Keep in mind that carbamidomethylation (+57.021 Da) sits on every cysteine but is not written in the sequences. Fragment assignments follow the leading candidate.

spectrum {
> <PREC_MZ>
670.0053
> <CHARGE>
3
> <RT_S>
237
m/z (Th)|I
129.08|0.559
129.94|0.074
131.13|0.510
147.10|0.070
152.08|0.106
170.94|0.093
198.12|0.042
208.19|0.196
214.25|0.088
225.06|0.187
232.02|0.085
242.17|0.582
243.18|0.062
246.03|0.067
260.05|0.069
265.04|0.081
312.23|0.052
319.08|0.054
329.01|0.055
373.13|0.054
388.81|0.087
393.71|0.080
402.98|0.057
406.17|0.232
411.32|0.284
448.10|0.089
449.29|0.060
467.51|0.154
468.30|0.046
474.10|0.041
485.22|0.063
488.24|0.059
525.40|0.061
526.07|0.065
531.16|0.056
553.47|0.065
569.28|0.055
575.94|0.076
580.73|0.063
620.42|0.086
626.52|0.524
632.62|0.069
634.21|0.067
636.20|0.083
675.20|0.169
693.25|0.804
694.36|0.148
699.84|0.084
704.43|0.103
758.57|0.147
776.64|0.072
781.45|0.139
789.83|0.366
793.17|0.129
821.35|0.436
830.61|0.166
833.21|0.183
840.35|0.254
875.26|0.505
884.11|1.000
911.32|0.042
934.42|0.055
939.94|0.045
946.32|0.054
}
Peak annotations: 147.10 (y1), 246.03 (y2), 406.17 (y3), 636.20 (y5), 693.25 (y6), 821.35 (y7), 411.32 (y7++), 934.42 (y8), 525.40 (y9++), 393.71 (y10+++), 704.43 (y12++), 789.83 (y14++), 840.35 (y15++), 884.11 (y16++), 242.17 (b2), 329.01 (b3), 129.08 (y1-H2O), 675.20 (y6-H2O), 580.73 (y10-H2O++), 225.06 (b2-NH3), 694.36 (y6 13C)
Proposed sequence: LQSTGNKTEDIKGTECVK, probability 50%; LQSTGNKTEDLKGTECVK, probability 50%

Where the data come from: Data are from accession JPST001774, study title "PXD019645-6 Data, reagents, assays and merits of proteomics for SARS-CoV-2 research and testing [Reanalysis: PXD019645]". The protease here was trypsin. Instrument | Orbitrap Fusion Lumos. Fragment tolerance: 0.5 m/z.